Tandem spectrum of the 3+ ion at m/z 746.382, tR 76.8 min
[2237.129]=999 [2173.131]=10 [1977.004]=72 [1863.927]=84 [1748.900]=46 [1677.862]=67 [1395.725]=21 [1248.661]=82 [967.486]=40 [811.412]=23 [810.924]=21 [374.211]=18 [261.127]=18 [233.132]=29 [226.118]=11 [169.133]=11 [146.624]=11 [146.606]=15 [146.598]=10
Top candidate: M(+15.99)LLDAGPQFPAIGVGSFARHH, high, 90%
Modifications: oxidation on M1; Molecular formula: C101H153N29O27S; Monoisotopic mass: 2236.1211 Da; Explained intensity: 95%; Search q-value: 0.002; Source protein: Zinc finger protein ZIC 2 (ZIC2, O95409); Protein positions: 1-21; Observed mass: 2236.124 Da
Ions assigned: 226.12 AGP internal, 233.13 a2, 261.13 b2, 374.21 b3, 810.92 y15^2+, 967.49 y9, 1248.66 y12, 1395.73 y13, 1677.86 y16, 1748.90 y17, 1863.93 y18, 1977.00 y19, 2237.13 p

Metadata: Sample organism: Homo sapiens. Conditions of this sample: run type: fraction series; strain: SK-N-MC expressing HLA-A*02:01; material: cells; health: Ewing sarcoma; treatment: untreated; extract: HLA class I peptides (bb7.2 immunoprecipitation); fraction: 5. The peptides were measured without protease digestion. The measurements were made on Orbitrap Fusion.